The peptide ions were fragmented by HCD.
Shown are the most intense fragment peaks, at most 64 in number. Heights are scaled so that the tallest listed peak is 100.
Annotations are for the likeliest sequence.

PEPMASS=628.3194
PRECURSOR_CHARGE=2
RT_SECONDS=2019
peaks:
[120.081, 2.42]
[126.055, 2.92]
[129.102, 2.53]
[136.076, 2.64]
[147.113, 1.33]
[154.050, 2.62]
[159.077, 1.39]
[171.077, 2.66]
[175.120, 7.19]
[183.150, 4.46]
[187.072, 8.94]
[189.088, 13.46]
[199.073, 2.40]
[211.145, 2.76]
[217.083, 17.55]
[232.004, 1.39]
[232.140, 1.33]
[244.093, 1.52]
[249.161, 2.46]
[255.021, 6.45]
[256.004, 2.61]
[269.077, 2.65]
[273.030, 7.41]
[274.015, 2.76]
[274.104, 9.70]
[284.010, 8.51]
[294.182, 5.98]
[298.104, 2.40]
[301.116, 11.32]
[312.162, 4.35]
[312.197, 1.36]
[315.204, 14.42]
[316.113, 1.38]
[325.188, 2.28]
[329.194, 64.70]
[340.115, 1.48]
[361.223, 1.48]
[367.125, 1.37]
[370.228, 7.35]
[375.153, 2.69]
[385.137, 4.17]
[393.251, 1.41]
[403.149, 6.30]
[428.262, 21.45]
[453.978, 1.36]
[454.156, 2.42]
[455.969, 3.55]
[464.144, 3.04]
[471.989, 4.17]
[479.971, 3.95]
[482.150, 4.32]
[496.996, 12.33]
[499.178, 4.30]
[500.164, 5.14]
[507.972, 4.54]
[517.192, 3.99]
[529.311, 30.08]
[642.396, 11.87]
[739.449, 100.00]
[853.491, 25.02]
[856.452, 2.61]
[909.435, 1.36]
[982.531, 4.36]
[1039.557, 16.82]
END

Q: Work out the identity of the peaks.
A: 175.120 -> y1 +R, 232.140 -> y2 +G, 329.194 -> y3 +P, 428.262 -> y4 +V, 529.311 -> y5 +T, 642.396 -> y6 +L, 739.449 -> y7 +P, 370.228 -> y7^2+, 853.491 -> y8 +N, 982.531 -> y9 +E, 1039.557 -> y10 +G, 217.083 -> b2 +SE, 274.104 -> b3 +G, 403.149 -> b4 +E, 517.192 -> b5 +N, 361.223 -> y7-H2O^2+, 199.073 -> b2-H2O, 385.137 -> b4-H2O, 499.178 -> b5-H2O, 500.164 -> b5-NH3, 909.435 -> b9-H2O, 189.088 -> a2, 375.153 -> a4, 159.077 -> internal EG-CO, 183.150 -> internal PL-CO, 187.072 -> internal EG, 211.145 -> internal PL, 244.093 -> internal EN, 298.104 -> internal EGE-H2O, 301.116 -> internal GEN, 316.113 -> internal EGE, 325.188 -> internal NPL

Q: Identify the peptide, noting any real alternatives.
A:
- SEGENPLTVPGR (very strong, 99%)